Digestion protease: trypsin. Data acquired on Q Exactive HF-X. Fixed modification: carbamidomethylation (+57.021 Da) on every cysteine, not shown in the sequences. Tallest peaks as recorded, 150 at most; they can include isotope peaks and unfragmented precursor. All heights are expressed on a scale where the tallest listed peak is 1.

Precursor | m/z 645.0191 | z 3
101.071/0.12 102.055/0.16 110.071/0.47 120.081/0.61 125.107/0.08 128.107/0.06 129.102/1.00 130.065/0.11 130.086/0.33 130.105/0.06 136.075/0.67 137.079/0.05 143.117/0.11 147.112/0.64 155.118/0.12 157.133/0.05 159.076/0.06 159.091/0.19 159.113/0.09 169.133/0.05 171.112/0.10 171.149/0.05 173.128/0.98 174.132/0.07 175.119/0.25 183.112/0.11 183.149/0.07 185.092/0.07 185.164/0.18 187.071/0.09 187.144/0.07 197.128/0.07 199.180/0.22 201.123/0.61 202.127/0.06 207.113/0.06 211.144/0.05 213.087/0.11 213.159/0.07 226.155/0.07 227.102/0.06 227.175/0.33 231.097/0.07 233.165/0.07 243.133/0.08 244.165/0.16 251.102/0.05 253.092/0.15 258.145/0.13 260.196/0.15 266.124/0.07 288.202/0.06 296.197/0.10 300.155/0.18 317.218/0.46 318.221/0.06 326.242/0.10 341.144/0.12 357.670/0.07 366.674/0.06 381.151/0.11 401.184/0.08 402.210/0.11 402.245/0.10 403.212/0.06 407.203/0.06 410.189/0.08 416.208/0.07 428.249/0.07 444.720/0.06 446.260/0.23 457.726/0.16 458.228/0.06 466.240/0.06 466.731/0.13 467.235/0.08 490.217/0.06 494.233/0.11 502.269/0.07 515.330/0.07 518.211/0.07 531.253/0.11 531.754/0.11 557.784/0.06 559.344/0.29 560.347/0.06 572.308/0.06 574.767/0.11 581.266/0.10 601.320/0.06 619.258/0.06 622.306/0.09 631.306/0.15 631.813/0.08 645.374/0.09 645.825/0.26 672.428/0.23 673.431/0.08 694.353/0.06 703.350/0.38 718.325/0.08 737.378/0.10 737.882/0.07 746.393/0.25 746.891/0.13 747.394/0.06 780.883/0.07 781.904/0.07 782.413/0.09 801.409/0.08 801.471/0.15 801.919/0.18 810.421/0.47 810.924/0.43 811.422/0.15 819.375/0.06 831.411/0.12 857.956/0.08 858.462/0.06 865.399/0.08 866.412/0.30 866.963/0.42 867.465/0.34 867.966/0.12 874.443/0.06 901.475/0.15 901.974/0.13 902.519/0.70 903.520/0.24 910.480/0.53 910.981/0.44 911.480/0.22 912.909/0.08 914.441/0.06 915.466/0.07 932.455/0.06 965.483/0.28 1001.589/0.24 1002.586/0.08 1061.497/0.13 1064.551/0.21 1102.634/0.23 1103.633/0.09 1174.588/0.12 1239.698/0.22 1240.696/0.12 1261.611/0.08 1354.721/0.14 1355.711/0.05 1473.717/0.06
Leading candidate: LSLGAHDHTVTEILEGLK, 0.99
Formula: C85H141N23O28 | Theoretical neutral mass: 1932.0316 Da | Precursor error: +2.0 ppm | Intensity explained: 66% | Bonds covered: 17 of 17 | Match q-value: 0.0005 | Measured neutral mass: 1932.035 Da | Peptide ends: one end was not made by the enzyme | Stretches of unproven order: none
Peaks accounted for:
y1 147.112
y2 260.196
y3 317.218
y3^2 159.113
y4 446.260
y5 559.344
y6 672.428
y7 801.471
y8 902.519
y9 1001.589
y10 1102.634
y11 1239.698
y12 1354.721
y13^2 746.393
y14^2 781.904
y15^2 810.421
y16^2 866.963
y17^2 910.480
b2 201.123
b7 694.353
b8 831.411
b8^2 416.208
b9 932.455
b9^2 466.731
b12 1261.611
b12^2 631.306
y1-18 129.102
y1-17 130.086
y4-18 428.249
y15-18^2 801.409
y16-18^2 857.956
y17-18^2 901.475
b2-18 183.112
b3-18 296.197
b8-18^2 407.203
b9-18 914.441
b9-18^2 457.726
b11-18^2 557.784
b12-18^2 622.306
a2 173.128
int(LG-28) 143.117
int(EG-28) 159.076
int(LG) 171.112
int(EG) 187.071
int(IL-28) 199.180
int(TE-18) 213.087
int(IL) 227.175
int(TE) 231.097
int(EI) 243.133
int(HD) 253.092
int(SLG) 258.145
int(GAH) 266.124
int(LEG) 300.155
int(GAHD) 381.151
imm. E 102.055
imm. H 110.071
y1-18 13C 130.105
a2 13C 174.132
b2 13C 202.127
y3 13C 318.221
b9-18^2 13C 458.228
b9^2 13C 467.235
y5 13C 560.347
b12^2 13C 631.813
y6 13C 673.431
y13^2 13C 746.891
y13^2 13C2 747.394
y15^2 13C 810.924
y15^2 13C2 811.422
y16-18^2 13C 858.462
y16^2 13C 867.465
y16^2 13C2 867.966
y17-18^2 13C 901.974
y8 13C 903.520
y17^2 13C 910.981
y17^2 13C2 911.480
y9 13C 1002.586
y10 13C 1103.633
y11 13C 1240.696